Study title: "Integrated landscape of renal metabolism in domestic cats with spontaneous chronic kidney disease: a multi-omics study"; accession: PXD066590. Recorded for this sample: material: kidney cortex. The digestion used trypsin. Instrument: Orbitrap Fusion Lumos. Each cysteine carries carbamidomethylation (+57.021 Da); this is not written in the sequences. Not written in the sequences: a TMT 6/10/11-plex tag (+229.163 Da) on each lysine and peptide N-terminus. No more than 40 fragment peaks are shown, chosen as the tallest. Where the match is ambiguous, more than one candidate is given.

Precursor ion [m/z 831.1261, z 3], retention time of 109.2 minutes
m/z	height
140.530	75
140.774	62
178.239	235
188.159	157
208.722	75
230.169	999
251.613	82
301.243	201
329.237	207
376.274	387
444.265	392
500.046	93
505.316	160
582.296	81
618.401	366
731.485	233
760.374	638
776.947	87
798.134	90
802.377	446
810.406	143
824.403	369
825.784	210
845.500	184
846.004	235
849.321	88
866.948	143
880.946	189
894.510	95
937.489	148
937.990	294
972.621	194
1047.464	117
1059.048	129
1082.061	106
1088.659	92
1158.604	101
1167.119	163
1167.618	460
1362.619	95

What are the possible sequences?
VDNEDMNKDQILLEK
Chance of being right: 0.99

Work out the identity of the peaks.
376.274 is y(1)+ +K, 505.316 is y(2)+ +E, 618.401 is y(3)+ +L, 731.485 is y(4)+ +L, 972.621 is y(6)+ +QI, 845.500 is y(10)++, 1082.061 is y(14)++, 329.237 is b(1)+ +V, 444.265 is b(2)+ +D, 802.377 is b(5)+ +NED, 1047.464 is b(7)+ +MN, 760.374 is b(9)++ +KD, 824.403 is b(10)++ +Q, 880.946 is b(11)++ +I, 937.489 is b(12)++ +L, 301.243 is a(1)+, 230.169 is cleaved tag, 846.004 is y(10)++ 13C, 937.990 is b(12)++ 13C

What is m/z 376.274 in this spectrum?
The ion at m/z 376.274 is y(1)+, corresponding to the last residue (K), charge 1+.

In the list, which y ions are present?
y1, y2, y3, y4, y6, y10 and y14.

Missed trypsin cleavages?
Number missed: 1, directly after K8.